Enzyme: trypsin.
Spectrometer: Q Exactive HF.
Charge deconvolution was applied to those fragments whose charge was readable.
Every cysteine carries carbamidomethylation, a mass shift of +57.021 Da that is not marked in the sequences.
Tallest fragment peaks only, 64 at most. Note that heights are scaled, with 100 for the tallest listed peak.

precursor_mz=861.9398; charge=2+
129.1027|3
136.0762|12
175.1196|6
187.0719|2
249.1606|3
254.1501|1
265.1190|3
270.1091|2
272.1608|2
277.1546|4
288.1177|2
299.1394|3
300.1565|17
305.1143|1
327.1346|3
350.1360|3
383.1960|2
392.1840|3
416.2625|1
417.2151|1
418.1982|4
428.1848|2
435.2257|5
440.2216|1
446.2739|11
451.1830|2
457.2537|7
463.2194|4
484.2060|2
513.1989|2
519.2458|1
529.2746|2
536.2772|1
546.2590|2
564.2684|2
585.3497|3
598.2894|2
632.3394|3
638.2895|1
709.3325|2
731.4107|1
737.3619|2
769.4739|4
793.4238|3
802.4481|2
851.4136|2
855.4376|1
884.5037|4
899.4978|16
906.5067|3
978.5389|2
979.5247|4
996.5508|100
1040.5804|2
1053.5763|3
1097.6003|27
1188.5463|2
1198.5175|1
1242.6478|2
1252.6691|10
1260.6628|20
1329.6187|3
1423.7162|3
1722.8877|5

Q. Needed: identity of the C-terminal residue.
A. Arginine, i.e. R.

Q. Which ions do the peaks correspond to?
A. 136.0762 = Y immonium; 175.1196 = y1; 187.0719 = b2; 249.1606 = internal LY-CO; 265.1190 = internal YT; 272.1608 = a3; 277.1546 = internal LY; 299.1394 = internal YY-CO; 300.1565 = b3; 327.1346 = internal YY; 392.1840 = internal DLY; 428.1848 = internal YYT; 435.2257 = a4; 440.2216 = internal LYY; 446.2739 = y4; 463.2194 = b4; 632.3394 = y6; 731.4107 = y7; 802.4481 = y8; 899.4978 = y9; 978.5389 = y10-H2O; 979.5247 = y10-NH3; 996.5508 = y10; 1097.6003 = y11; 1242.6478 = y12-H2O; 1260.6628 = y12; 1423.7162 = y13

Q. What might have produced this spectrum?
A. ADLYYTPPAVADASLR (0.99)

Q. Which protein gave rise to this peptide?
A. General stress protein 69 (yhdN6, A0ABY3Z2I5), residues 318 to 333.